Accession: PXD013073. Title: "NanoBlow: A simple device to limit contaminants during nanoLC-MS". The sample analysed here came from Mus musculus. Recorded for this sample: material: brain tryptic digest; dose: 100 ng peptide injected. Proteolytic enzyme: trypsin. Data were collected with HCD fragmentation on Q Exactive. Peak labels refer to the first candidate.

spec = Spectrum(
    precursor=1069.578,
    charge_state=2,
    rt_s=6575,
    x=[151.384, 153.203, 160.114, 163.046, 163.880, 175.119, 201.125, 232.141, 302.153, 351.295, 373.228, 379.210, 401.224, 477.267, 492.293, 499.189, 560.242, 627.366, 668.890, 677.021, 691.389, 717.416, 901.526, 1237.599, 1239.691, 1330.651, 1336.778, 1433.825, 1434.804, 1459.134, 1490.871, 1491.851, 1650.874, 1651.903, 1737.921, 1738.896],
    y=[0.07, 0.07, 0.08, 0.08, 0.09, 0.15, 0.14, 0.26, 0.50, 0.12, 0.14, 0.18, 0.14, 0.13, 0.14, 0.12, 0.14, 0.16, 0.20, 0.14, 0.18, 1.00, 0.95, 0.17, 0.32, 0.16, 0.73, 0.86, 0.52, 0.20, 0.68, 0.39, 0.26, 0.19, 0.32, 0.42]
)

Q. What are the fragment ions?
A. 175.119 (y1+); 232.141 (y2+); 379.210 (y3+); 492.293 (y4+); 691.389 (y6+); 901.526 (y8+); 1336.778 (y12+); 668.890 (y12++); 1433.825 (y13+); 717.416 (y13++); 1650.874 (y15+); 1737.921 (y16+); 302.153 (b3+); 401.224 (b4+); 1237.599 (b12+); 373.228 (a4+)

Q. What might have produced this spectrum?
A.
  MGLVSC(+57.02)GPPPQLPLAQIFGR 0.99

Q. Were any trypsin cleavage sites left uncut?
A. The peptide contains none.